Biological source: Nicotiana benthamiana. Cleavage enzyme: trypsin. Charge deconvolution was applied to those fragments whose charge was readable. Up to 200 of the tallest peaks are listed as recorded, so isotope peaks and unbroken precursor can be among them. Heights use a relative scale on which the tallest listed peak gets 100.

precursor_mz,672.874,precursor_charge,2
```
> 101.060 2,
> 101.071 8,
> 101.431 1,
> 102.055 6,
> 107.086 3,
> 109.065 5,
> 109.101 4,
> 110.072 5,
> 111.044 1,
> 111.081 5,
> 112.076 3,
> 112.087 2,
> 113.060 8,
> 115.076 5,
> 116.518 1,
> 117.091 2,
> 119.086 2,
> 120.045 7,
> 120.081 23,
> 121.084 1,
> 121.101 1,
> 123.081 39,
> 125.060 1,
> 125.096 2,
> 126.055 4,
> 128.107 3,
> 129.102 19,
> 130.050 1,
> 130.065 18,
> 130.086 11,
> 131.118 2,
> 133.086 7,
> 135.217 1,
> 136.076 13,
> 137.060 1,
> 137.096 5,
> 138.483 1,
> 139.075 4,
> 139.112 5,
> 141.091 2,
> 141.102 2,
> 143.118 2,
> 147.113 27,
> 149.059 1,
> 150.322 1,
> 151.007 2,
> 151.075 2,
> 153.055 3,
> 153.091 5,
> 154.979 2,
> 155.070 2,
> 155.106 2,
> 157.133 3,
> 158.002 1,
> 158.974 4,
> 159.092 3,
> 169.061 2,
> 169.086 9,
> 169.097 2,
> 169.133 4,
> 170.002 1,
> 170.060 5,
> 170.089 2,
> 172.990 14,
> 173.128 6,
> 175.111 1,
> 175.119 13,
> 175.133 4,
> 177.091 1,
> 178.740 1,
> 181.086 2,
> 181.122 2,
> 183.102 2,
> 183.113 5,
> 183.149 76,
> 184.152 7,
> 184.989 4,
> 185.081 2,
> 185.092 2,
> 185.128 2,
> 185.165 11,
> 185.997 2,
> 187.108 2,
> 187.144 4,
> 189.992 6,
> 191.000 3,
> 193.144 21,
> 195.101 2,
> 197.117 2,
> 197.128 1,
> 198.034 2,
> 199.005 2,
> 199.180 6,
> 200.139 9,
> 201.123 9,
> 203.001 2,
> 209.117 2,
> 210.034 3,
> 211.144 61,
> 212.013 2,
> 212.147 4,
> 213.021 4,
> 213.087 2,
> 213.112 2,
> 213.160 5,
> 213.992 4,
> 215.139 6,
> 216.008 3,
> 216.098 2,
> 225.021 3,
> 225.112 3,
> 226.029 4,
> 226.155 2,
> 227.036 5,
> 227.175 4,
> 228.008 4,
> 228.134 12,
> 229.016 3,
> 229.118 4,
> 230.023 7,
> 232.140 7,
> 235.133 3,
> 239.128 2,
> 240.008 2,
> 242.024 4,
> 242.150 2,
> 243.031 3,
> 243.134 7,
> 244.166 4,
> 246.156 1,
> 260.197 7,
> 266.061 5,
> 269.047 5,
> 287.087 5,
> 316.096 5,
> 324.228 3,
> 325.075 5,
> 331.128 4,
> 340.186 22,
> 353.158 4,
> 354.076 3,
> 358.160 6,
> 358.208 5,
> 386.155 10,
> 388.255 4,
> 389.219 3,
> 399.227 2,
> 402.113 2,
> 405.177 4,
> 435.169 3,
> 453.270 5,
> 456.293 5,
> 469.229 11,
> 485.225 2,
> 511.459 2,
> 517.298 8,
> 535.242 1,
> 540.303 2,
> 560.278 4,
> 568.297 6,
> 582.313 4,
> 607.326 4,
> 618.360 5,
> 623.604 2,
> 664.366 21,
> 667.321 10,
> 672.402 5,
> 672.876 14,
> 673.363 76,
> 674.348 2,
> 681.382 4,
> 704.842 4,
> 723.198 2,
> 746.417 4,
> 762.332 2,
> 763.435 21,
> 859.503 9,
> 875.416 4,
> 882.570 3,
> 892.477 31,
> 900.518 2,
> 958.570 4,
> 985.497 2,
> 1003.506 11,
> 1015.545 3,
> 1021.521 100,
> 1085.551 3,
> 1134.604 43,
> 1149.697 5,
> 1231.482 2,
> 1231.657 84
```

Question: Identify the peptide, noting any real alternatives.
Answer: IPIEEVFEQLK
Estimated probability: 99%
Alternative assignments: nothing close

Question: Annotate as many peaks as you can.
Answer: y8 (1021.521), y10 (1231.657), a2 (183.149), b2 (211.144), y9 (1134.604), y7 (892.477), y1 (147.113), imm. F (120.081), internal PIE (340.186), y6 (763.435), y5 (664.366), y1-H2O (129.102), precursor++ (672.876), internal PIEE (469.229), y8-H2O (1003.506), y1-NH3 (130.086), internal EV-CO (201.123), y4 (517.298), imm. Q (101.071), internal IE (243.134), y2 (260.197), a2 M+1 (184.152), internal PIEEV (568.297), internal IE-CO (215.139), internal EEV (358.160), imm. E (102.055), b4 (453.270), internal EV (229.118), y10-H2O++ (607.326), b5 (582.313), y3 (388.255), internal FEQ (405.177), b2 M+1 (212.147), b6 (681.382), b9 (1085.551), b3 (324.228), internal QL (242.150), imm. F M+1 (121.084)

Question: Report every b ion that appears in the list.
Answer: b2, b3, b4, b5, b6 and b9.